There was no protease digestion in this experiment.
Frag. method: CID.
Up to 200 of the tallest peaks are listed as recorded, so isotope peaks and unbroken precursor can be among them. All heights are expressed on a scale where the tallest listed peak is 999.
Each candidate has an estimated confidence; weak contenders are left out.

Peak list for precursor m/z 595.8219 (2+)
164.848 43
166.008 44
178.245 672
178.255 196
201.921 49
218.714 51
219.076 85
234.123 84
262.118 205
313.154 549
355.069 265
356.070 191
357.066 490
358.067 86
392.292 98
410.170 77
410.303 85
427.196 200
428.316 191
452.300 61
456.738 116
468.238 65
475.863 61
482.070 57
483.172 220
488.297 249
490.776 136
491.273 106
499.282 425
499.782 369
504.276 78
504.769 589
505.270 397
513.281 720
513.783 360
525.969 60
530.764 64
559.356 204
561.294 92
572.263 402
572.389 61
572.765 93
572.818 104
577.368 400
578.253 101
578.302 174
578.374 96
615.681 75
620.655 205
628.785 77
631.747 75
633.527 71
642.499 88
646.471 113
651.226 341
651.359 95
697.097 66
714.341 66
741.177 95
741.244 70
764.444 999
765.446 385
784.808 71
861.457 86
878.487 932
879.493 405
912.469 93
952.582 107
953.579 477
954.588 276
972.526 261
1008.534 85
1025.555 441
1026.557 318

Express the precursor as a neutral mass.
1189.629 Da, where the mass equals 2 times (m/z − 1.00728).

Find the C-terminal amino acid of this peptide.
Phenylalanine, F.

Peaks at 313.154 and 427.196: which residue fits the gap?
The distance between the peaks is 114.042, which fits the residue mass of asparagine (N), 114.043.

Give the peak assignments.
313.15 → y2
427.20 → y3
972.53 → y7
488.30 → b4
651.36 → b5
764.44 → b6
878.49 → b7
1025.56 → b8
513.28 → b8^2
410.17 → y3-NH3
861.46 → b7-NH3
1008.53 → b8-NH3
504.28 → b8-H2O^2
504.77 → b8-NH3^2
234.12 → int(NF-CO)
262.12 → int(NF)
505.27 → b8-NH3^2 13C
513.78 → b8^2 13C
765.45 → b6 13C
879.49 → b7 13C
1026.56 → b8 13C

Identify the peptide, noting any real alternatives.
FALRYLNFF (99%)